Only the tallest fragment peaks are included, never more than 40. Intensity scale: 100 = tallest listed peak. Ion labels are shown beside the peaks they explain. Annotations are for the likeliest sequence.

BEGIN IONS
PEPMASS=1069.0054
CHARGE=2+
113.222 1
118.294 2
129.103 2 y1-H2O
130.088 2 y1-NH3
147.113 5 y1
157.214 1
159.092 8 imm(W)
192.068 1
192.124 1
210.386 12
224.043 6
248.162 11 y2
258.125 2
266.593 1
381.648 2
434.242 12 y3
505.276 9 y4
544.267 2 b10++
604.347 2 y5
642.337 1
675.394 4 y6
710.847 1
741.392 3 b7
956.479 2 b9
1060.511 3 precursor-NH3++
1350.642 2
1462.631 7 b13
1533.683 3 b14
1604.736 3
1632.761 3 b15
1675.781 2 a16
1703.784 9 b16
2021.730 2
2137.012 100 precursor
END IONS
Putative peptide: VAGREEVSQMMEDAVAWTK
Confidence in the match: very strong
PTMs: none
Calculated mass: 2135.9980 Da
Protein: Oxygen-independent coproporphyrinogen-III oxidase-like protein HemZ (hemZ, Q796V8)
Location: 382-400
Species: Bacillus subtilis

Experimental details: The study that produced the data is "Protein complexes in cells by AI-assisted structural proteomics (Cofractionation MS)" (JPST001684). Sample species: Bacillus subtilis subsp. subtilis str. 168. Conditions of this sample: strain: 168. Enzyme: trypsin. Instrument | Q Exactive.